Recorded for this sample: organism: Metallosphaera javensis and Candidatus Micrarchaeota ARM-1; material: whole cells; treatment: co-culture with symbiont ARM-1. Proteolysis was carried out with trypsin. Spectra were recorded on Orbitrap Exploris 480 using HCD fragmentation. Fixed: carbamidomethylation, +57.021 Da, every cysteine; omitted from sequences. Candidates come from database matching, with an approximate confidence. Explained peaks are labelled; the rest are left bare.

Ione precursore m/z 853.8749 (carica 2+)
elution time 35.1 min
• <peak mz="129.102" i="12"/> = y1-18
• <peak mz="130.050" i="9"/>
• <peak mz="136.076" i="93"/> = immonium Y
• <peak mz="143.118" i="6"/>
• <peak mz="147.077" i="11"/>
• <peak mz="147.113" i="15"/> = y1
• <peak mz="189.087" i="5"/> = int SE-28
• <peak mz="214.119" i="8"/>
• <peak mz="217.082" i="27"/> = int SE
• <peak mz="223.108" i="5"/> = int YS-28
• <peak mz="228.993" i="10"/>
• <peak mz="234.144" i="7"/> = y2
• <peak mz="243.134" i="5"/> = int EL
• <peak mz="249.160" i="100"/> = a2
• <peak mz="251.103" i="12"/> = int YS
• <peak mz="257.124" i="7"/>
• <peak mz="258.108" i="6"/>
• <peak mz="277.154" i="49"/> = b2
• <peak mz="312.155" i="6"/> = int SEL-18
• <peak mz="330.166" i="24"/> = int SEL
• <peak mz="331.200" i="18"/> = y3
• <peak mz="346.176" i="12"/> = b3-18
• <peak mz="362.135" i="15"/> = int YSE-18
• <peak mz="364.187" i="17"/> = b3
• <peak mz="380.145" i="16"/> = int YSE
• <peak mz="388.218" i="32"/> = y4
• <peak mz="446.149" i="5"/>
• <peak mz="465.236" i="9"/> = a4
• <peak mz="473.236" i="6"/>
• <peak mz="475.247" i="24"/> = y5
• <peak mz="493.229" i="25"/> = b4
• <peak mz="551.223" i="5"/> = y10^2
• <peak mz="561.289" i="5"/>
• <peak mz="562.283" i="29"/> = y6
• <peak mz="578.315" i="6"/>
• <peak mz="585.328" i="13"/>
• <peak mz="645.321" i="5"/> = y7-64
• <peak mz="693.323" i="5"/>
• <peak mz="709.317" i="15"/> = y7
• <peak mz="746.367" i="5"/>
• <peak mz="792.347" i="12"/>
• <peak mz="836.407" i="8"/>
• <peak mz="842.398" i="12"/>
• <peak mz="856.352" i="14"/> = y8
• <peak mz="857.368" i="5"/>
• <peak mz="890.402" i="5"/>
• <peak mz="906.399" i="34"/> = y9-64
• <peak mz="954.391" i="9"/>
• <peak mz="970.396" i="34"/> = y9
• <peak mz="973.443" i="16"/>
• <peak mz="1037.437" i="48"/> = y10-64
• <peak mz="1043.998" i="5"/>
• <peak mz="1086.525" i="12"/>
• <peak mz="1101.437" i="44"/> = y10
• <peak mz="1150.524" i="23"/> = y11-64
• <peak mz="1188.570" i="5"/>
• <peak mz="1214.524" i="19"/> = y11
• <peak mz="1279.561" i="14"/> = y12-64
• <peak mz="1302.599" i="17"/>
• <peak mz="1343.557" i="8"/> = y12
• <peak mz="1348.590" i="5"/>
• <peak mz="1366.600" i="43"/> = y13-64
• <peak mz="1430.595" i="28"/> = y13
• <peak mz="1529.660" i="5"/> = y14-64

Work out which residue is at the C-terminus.
K, lysine.

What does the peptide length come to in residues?
It has 15 residues.

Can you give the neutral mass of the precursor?
1705.735 Da [(m/z − 1.00728) × 2].

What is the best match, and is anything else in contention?
IYSELMNM(+15.99)M(+15.99)SSGPSK (confidence 98%)

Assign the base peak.
At m/z 249.160 the ion is a2, which denotes the first 2 residues (IY), charge 1+, minus CO.

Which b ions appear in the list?
b2, b3 and b4.

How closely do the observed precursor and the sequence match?
The expected m/z is 853.8753, making the error -0.5 ppm.

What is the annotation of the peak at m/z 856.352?
The peak at m/z 856.352 is the ion y8, which here means the last 8 residues (MMSSGPSK), charge 1+.